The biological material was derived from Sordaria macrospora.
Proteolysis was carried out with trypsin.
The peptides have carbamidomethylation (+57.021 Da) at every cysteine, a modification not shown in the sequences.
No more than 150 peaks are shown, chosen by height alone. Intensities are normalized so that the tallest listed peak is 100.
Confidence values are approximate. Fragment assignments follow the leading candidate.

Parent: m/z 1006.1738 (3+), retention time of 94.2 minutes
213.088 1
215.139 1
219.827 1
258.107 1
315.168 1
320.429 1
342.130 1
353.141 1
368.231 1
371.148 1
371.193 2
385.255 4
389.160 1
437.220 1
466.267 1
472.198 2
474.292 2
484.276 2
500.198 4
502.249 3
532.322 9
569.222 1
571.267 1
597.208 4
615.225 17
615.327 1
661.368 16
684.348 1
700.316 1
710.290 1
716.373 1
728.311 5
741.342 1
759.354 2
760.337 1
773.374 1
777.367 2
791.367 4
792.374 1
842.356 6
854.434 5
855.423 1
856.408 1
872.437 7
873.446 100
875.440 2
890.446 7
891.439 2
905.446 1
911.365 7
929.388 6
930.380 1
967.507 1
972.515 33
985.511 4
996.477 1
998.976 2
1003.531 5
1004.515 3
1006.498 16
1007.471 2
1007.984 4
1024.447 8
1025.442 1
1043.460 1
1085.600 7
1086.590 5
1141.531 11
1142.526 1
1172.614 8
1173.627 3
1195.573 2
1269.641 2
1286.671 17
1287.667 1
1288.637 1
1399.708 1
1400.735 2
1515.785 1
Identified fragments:
385.255 → y_3 +PIR
532.322 → y_4 +F
661.368 → y_5 +E
873.446 → y_7 +PD
437.220 → y_7++
972.515 → y_8 +V
1085.600 → y_9 +L
1286.671 → y_11 +NS
215.139 → b_2 +IT
791.367 → b_8
890.446 → b_9 +V
1003.531 → b_10 +I
368.231 → y_3-NH3
856.408 → y_7-NH3
1269.641 → y_11-NH3
998.976 → y_18-NH3++
371.193 → b_4-H2O
484.276 → b_5-H2O
773.374 → b_8-H2O
872.437 → b_9-H2O
985.511 → b_10-H2O
213.088 → internal-PD
315.168 → internal-INS
342.130 → internal-PDE
500.198 → internal-PGSEE
615.225 → internal-PGSEED
792.374 → b_8 iso1
1287.667 → y_11 iso1
Candidate peptides:
#1 ITSSISSDVIPGSEEDINSLVPDEFPIR | high
PTMs: none; Chemical formula: C131H210N32O49; Intensity explained: 64%; Bond coverage: 11 of 27; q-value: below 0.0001; Protein: DUF6604 domain-containing protein (SMACR_01594, A0A8S9A0A9); Species: Sordaria macrospora